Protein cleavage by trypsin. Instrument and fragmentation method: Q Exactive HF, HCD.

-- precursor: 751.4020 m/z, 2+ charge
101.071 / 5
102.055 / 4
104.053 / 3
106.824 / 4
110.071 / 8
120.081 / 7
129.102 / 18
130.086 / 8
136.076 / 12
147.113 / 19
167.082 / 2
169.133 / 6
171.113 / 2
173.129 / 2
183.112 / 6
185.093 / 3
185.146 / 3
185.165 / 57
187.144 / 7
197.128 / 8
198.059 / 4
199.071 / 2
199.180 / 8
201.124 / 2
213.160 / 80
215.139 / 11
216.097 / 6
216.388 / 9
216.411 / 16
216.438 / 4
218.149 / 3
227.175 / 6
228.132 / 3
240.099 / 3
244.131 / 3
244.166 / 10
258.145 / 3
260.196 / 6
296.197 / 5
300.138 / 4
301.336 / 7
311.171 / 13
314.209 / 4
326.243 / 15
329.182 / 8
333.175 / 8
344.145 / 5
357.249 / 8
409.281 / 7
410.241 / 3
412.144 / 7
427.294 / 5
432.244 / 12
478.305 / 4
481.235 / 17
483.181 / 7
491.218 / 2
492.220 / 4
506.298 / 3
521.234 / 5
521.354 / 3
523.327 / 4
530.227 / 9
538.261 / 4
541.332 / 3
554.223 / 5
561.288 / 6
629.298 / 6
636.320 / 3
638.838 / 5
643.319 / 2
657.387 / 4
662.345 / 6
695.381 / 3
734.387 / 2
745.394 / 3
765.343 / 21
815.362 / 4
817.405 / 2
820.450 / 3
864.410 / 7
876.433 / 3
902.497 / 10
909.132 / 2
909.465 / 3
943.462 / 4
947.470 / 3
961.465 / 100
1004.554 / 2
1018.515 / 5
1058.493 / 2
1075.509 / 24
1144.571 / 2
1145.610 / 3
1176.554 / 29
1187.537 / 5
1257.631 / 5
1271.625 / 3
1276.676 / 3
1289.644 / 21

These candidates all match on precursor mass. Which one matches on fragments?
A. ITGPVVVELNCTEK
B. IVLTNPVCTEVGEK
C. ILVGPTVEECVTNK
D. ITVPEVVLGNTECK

B
The b and y ion matches total 2 for A, 16 for B, 4 for C and 3 for D.

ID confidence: almost certain
Marked peaks:
m/z 102.055: Imm-E
m/z 129.102: y1-H2O
m/z 130.086: y1-NH3
m/z 147.113: y1
m/z 169.133: PV-CO internal
m/z 185.165: a2
m/z 187.144: LT-CO internal
m/z 197.128: PV internal
m/z 213.160: b2
m/z 215.139: LT internal
m/z 216.097: TN internal
m/z 258.145: y2-H2O
m/z 296.197: VLT-H2O internal
m/z 300.138: PVC internal
m/z 311.171: NPV internal
m/z 314.209: VLT internal
m/z 326.243: b3
m/z 329.182: LTN internal
m/z 333.175: y3
m/z 409.281: b4-H2O
m/z 427.294: b4
m/z 432.244: y4
m/z 481.235: y9++
m/z 523.327: b5-H2O
m/z 530.227: PVCTE internal
m/z 538.261: y10++
m/z 541.332: b5
m/z 561.288: y5
m/z 629.298: PVCTEV internal
m/z 636.320: y12-H2O++
m/z 765.343: y7
m/z 864.410: y8
m/z 943.462: y9-H2O
m/z 961.465: y9
m/z 1058.493: y10-NH3
m/z 1075.509: y10
m/z 1176.554: y11
m/z 1271.625: y12-H2O
m/z 1289.644: y12